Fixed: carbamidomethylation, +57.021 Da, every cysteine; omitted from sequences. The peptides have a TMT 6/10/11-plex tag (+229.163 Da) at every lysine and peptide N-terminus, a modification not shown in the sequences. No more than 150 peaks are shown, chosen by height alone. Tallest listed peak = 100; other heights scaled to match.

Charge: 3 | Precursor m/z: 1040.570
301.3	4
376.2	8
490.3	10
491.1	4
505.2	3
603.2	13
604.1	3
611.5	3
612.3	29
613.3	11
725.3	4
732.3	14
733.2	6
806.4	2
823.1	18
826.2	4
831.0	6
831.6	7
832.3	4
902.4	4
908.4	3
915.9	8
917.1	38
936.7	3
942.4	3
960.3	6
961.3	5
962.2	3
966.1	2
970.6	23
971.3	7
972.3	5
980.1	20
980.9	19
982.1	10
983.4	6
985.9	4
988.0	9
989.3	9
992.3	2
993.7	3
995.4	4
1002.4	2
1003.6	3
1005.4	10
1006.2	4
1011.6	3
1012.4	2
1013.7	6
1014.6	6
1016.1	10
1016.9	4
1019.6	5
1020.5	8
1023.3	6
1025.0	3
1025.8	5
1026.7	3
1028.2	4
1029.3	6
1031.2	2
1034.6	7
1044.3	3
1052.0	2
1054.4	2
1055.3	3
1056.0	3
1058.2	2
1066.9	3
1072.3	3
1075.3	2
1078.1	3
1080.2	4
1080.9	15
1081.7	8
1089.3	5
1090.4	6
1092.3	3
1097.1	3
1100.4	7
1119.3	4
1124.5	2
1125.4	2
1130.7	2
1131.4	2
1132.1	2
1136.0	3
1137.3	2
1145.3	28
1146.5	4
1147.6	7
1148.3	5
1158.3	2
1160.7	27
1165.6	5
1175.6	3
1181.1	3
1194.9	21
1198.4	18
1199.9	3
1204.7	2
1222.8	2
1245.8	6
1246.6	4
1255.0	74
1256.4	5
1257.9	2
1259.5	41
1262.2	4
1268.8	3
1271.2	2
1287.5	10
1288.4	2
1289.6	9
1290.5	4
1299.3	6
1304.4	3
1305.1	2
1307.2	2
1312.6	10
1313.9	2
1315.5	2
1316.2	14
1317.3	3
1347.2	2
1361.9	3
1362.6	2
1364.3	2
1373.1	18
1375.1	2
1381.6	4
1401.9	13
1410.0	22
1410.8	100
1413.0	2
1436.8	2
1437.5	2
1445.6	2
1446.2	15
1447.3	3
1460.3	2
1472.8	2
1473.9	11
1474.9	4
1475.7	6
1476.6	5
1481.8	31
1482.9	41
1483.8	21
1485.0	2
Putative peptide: APVDITGQFEKWEAEEVELNK
Assignment confidence: 0.99
PTMs: only the fixed ones
Calculated mass: 3118.6795 Da
Protein's organism: Mus musculus
Measured neutral mass: 3118.688 Da
Residues the ladder does not order: P2-V3, T6-Q8, F9-E10
Fragment ions:
mz,ion
376.2,y1
490.3,y2
603.2,y3
732.3,y4
1160.7,y8
1289.6,y9
1475.7,y10
917.1,y11++
1198.4,y16++
1255.0,y17++
1312.6,y18++
1410.0,y20++
612.3,b4
725.3,b5
1011.6,b8
1287.5,b10
823.1,b11++
915.9,b12++
1016.1,b14++
1080.9,b15++
1145.3,b16++
1194.9,b17++
1259.5,b18++
1316.2,b19++
1373.1,b20++
491.1,y2 iso1
604.1,y3 iso1
613.3,b4 iso1
733.2,y4 iso1
1012.4,b8 iso1
1288.4,b10 iso1
1290.5,y9 iso1
1476.6,y10 iso1

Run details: The biological material was derived from Mus musculus. The digestion used trypsin. The peptide ions were fragmented by CID. Fragments were measured at unit resolution, so match them within 0.5 m/z.